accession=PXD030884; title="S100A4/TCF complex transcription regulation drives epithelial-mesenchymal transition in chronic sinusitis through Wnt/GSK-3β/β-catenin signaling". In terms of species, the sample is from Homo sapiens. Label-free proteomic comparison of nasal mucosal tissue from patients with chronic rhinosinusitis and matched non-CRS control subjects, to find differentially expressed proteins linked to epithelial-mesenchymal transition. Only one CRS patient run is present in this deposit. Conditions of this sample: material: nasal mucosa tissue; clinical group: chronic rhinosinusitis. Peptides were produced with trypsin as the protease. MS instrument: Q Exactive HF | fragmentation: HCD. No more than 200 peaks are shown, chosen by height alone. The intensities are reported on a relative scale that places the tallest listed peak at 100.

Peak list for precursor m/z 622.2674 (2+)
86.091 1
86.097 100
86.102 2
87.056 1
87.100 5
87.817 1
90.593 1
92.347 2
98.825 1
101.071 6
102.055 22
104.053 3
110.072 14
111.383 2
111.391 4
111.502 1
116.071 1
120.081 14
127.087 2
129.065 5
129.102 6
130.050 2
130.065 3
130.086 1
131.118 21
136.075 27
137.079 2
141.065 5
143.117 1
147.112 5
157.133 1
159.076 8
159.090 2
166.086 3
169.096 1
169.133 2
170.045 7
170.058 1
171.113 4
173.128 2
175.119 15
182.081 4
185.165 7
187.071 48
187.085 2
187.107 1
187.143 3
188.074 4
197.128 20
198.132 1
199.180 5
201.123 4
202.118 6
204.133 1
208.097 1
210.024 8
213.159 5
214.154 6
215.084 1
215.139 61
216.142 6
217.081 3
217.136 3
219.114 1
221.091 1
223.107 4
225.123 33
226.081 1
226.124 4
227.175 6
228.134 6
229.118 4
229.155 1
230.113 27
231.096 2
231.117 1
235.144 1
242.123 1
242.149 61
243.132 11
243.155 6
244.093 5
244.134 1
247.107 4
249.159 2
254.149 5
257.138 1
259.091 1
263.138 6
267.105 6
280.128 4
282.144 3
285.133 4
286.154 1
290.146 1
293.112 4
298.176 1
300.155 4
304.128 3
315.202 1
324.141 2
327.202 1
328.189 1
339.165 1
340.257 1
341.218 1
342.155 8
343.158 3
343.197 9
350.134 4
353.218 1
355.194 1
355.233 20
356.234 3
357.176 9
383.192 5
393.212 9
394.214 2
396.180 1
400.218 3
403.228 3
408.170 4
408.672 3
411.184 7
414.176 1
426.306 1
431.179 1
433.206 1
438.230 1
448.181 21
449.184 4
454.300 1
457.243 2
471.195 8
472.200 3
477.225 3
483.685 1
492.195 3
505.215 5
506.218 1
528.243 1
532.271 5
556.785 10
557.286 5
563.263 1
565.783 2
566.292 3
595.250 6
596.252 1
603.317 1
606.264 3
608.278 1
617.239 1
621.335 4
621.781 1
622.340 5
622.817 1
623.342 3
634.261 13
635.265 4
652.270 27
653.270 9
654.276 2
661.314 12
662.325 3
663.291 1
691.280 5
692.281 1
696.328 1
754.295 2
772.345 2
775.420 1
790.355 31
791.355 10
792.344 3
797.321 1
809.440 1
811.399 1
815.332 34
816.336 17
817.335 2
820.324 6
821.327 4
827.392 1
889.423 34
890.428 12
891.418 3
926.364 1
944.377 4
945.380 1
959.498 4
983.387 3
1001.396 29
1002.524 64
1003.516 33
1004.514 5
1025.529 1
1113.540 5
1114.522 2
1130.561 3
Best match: ELGEYGFHEY 0.99
Elemental formula: C58H74N12O19 | Theoretical neutral mass: 1242.5193 Da | Precursor error: +0.7 ppm | Bond coverage: 7 of 9 | From protein: Aldehyde dehydrogenase 1A1 (ALDH1A1, P00352) | Observed mass: 1242.520 Da | Cleavage: one end was not made by the enzyme | Order taken from the database: E1-L2, H8-E9
Fragment annotation:
mz,ion
86.10,imm(L/I)
87.10,imm(L/I)+i
102.06,a1
110.07,imm(H)
120.08,imm(F)
136.08,imm(Y)
137.08,imm(Y)+i
143.12,internal LG-CO
159.08,internal GE-CO
171.11,internal LG
182.08,y1
187.07,internal GE
215.14,a2
216.14,a2+i
221.09,internal YG
225.12,b2-H2O
226.12,b2-H2O+i
243.13,b2
244.13,b2+i
257.14,internal FH-CO
267.11,internal HE
282.14,b3-H2O
285.13,internal FH
293.11,y2-H2O
300.16,b3
342.16,internal GFH
343.16,internal GFH+i
350.13,internal GEY
408.17,y6²⁺
408.67,y6²⁺+i
411.18,b4-H2O
414.18,internal FHE
448.18,y3
449.18,y3+i
471.20,internal GFHE
472.20,internal GFHE+i
492.20,y8-H2O²⁺
505.22,internal YGFH
506.22,internal YGFH+i
595.25,y4
596.25,y4+i
634.26,y5-H2O
635.27,y5-H2O+i
652.27,y5
653.27,y5+i
654.28,y5+2i
797.32,y6-H2O
815.33,y6
816.34,y6+i
817.34,y6+2i
926.36,y7-H2O
944.38,y7
945.38,y7+i
983.39,y8-H2O
1001.40,y8